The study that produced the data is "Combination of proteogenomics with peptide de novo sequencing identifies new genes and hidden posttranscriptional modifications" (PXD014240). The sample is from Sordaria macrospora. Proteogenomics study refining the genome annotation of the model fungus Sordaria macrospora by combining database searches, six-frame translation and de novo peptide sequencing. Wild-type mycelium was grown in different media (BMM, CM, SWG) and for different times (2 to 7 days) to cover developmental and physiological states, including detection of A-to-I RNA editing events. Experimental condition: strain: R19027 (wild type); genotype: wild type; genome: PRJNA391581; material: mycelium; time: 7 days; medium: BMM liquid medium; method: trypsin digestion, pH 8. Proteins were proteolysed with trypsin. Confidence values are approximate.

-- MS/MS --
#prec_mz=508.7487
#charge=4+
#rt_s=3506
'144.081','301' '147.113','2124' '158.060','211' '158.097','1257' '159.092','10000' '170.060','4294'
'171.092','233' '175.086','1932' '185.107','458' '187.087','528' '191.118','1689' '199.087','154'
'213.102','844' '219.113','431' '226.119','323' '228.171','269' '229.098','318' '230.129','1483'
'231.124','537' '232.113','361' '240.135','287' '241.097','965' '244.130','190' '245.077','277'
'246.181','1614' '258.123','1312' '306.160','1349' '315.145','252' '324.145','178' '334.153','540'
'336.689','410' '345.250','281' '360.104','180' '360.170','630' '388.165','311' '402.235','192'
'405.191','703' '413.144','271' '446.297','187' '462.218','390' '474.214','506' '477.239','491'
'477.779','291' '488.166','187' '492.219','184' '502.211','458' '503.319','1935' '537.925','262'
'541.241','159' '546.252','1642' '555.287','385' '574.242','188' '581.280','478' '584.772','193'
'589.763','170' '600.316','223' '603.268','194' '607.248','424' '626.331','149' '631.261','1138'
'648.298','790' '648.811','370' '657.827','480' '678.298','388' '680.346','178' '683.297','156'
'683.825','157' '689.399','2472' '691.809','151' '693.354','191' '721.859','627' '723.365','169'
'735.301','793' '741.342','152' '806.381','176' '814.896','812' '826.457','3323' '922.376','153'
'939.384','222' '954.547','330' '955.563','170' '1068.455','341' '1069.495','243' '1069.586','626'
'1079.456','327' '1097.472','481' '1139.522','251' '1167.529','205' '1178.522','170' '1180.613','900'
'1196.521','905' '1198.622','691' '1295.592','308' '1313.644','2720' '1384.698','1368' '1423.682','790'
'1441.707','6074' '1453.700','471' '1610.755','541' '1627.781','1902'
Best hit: WAFWGADEDKHWGTVVK
Certainty: near certain, 99%
Calculated monoisotopic mass: 2030.9639 Da | Precursor error: +0.9 ppm | Cleavages seen: 15 of 16 | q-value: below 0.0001 | Protein: 5'-nucleotidase (SMACR_07294, A0A8S8ZNS7) | Neutral mass: 2030.966 Da | Order not fixed by the main ion series: W1-A2
Peak labels: 159.09 = imm(W), 1441.71 = y13, 826.46 = y7, 1313.64 = y11, 689.40 = y6, 147.11 = y1, 503.32 = y5, 1627.78 = y14, 191.12 = internal AF-28, 246.18 = y2, 230.13 = a2, 1384.70 = y12, 306.16 = internal FW-28, 258.12 = b2, 1180.61 = y10-18, 648.30 = b5, 1423.68 = y13-18, 405.19 = b3, 1198.62 = y10, 1069.59 = y9, 1610.76 = y14-17, 334.15 = internal FW, 219.11 = internal AF, 336.69 = y6-17(2+), 648.81 = y11-17(2+), 954.55 = y8, 477.78 = y8(2+), 345.25 = y3, 245.08 = internal DE, 228.17 = y2-18, 315.15 = internal WGA, 244.13 = internal DK, 446.30 = y4, 360.10 = internal DED, 324.15 = internal HW